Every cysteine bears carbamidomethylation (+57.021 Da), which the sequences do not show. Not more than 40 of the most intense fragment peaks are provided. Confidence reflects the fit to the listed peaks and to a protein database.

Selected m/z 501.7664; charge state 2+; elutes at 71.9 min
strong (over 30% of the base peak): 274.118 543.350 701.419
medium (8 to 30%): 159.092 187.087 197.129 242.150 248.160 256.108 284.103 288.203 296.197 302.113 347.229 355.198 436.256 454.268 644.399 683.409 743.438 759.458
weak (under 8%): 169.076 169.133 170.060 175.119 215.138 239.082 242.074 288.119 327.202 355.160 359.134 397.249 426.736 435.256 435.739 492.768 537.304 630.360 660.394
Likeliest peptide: N[Deamidated]WGTPVVTK
Confidence: secure, 98%
Alternative assignments: none found
Elemental formula: C46H71N11O14 | Calculated monoisotopic mass: 1001.5182 Da | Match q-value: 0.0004 | Protein: Chaperonin GroEL (groEL, O67943) | Protein's organism: Aquifex aeolicus | Order not fixed by the main ion series: N1-W2, P5-V6, T8-K9
Peak identities:
| m/z | ion |
|---|---|
| 159.092 | immonium W |
| 169.133 | PV-CO internal |
| 197.129 | PV internal |
| 215.138 | y4-NH3^2 |
| 248.160 | y2 |
| 274.118 | a2 |
| 284.103 | b2-H2O |
| 296.197 | PVV internal |
| 302.113 | b2 |
| 347.229 | y3 |
| 355.198 | GTPV internal |
| 359.134 | b3 |
| 435.739 | y8-NH3^2 |
| 543.350 | y5 |
| 644.399 | y6 |
| 683.409 | y7-H2O |
| 701.419 | y7 |

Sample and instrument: Organism(s): Aquifex aeolicus. Experimental condition: strain: VF5; material: cells; medium: SME mineral medium with thiosulfate under H2/CO2; time: late exponential phase; extract: total protein extract (5% SDS), S-Trap digestion. Enzyme used for proteolysis: trypsin. The spectra come from Q Exactive, and fragmentation was by HCD.